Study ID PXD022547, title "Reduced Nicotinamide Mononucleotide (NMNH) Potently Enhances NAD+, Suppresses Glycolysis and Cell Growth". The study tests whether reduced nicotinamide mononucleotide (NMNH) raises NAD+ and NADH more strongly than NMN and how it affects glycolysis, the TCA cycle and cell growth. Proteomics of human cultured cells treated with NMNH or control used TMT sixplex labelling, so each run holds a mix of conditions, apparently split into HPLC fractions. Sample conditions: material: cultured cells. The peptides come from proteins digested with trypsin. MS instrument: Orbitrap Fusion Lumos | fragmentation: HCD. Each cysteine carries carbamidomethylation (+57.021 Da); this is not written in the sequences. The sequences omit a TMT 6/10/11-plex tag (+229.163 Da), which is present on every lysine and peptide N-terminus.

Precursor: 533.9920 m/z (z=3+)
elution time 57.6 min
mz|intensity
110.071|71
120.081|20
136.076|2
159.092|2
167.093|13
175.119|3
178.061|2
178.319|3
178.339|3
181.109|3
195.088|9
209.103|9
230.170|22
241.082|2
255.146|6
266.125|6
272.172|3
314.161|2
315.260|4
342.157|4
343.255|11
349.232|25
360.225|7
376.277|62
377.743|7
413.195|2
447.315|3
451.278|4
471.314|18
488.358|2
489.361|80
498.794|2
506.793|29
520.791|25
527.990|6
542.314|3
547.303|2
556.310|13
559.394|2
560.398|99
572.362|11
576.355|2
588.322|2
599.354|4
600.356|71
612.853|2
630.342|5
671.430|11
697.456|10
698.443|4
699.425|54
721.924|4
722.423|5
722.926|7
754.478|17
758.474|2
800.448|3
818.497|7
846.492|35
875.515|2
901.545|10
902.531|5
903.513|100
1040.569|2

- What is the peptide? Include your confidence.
  LQEVFGHAIK
Conf.: near certain, 99%

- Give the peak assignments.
  376.28 (y(1)), 489.36 (y(2)), 560.40 (y(3)), 697.46 (y(4)), 349.23 (y(4)(2+)), 754.48 (y(5)), 377.74 (y(5)(2+)), 901.55 (y(6)), 451.28 (y(6)(2+)), 343.26 (b(1)), 471.31 (b(2)), 600.36 (b(3)), 699.43 (b(4)), 846.49 (b(5)), 903.51 (b(6)), 1040.57 (b(7)), 520.79 (b(7)(2+)), 556.31 (b(8)(2+)), 612.85 (b(9)(2+)), 547.30 (b(8)-H2O(2+)), 315.26 (a(1)), 572.36 (a(3)), 671.43 (a(4)), 818.50 (a(5)), 875.52 (a(6)), 527.99 (prec-H2O(3+)), 167.09 (int GH-CO), 181.11 (int HA-CO), 195.09 (int GH), 209.10 (int HA), 266.13 (int GHA), 342.16 (int FGH), 413.20 (int FGHA), 110.07 (imm(H)), 120.08 (imm(F)), 230.17 (whole tag)